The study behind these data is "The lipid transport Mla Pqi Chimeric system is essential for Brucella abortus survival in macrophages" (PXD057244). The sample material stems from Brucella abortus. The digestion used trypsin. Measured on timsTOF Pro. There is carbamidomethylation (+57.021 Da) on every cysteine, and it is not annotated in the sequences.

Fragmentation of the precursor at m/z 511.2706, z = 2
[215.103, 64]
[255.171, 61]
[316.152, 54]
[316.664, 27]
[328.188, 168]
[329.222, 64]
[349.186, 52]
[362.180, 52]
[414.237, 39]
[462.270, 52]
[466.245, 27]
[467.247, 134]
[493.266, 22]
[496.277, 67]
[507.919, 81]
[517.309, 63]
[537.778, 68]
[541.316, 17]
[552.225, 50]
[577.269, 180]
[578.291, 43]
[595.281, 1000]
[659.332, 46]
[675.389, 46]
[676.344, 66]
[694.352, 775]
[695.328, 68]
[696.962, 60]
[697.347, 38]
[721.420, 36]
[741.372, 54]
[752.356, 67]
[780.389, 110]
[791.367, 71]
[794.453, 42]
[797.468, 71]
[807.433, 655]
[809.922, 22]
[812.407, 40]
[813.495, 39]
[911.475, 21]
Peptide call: DVLVESFGR (confidence 0.99)
Mods: none
Backbone bonds with an ion: 4 of 8
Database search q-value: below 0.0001
Protein: Aminotransferase (BruAb1_1276, Q57CM1)
Residues: 303-311
Species: Brucella abortus
Labelled peaks:
b2: 215.103
int VES: 316.152
b3: 328.188
y3-17: 362.180
y4: 466.245
y5-18: 577.269
y5: 595.281
y6-18: 676.344
y6: 694.352
y7: 807.433